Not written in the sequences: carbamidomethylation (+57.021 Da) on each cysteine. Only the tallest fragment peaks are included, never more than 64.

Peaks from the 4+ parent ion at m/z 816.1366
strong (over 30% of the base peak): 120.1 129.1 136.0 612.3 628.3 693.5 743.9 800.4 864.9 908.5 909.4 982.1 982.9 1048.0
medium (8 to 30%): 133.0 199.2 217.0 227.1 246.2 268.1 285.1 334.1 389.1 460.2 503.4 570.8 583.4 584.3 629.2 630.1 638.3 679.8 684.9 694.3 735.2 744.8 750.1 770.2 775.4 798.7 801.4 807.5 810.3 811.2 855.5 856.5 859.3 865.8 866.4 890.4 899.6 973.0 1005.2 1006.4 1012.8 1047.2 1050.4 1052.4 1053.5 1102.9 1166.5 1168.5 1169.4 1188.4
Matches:
- ILKEYQDDYMFSEITEEVERDPAAGGGAK - confident, 99%
Mods: none; Formula: C142H217N35O51S; Monoisotopic mass: 3260.5183 Da; Error: -0.3 ppm; Cleavages seen: 16 of 28; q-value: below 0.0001; Protein match: RuvB-like helicase 2 (rept, Q9V3K3); Measured neutral mass: 3260.517 Da; Stretches of unproven order: K3-Q6, E16-E19, R20-D21, P22-A23, G25-K29
Fragment assignments: F immonium at 120.1; y1-H2O at 129.1; Y immonium at 136.0; a2 at 199.2; b2 at 227.1; y5 at 389.1; y6 at 460.2; b8++ at 503.4; y8 at 628.3; y14++ at 693.5; y15++ at 743.9; b6 at 775.4; y16++ at 800.4; y17++ at 864.9; b7 at 890.4; y10 at 899.6; y18++ at 908.5; y19++ at 982.1; y27+++ at 1012.8; y28+++ at 1050.4; b9 at 1168.5

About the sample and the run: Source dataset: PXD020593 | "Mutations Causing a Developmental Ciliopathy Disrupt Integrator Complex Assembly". The study covers Drosophila melanogaster and Homo sapiens. Sample details: strain: S2. The enzyme used for digestion was trypsin. The instrument used was Orbitrap Fusion. The fragment scans are low resolution (about ±0.5 m/z).